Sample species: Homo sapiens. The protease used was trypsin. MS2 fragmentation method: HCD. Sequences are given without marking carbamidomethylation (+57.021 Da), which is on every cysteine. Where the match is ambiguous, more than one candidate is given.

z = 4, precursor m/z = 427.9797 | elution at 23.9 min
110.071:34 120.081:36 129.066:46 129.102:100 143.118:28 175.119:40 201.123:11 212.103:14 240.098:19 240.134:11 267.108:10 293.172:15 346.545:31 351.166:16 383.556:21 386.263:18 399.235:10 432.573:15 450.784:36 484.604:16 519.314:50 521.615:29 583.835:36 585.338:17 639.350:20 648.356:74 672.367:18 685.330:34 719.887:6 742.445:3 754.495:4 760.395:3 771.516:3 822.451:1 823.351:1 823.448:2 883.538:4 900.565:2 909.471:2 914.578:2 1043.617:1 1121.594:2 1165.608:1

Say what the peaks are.
648.356 -> y10++ | 519.314 -> y8++ | 175.119 -> y1 | 583.835 -> y9++ | 450.784 -> y7++ | 110.071 -> immonium H | 346.545 -> y8+++ | 639.350 -> y10-H2O++ | 240.098 -> b2-H2O | 386.263 -> y6++ | 484.604 -> y12+++ | 432.573 -> y10+++ | 267.108 -> int. EH | 883.538 -> y7-NH3 | 754.495 -> y6-NH3 | 771.516 -> y6 | 900.565 -> y7

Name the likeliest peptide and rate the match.
EQGVEEHETLLLRR
ID confidence: very high, 99%

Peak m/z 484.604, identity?
m/z 484.604 is y12+++: the last 12 residues (GVEEHETLLLRR), charge 3+.

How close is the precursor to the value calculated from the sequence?
Against the calculated m/z of 427.9799, the error is -0.4 ppm.

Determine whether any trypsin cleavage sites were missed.
1 in total, after R13.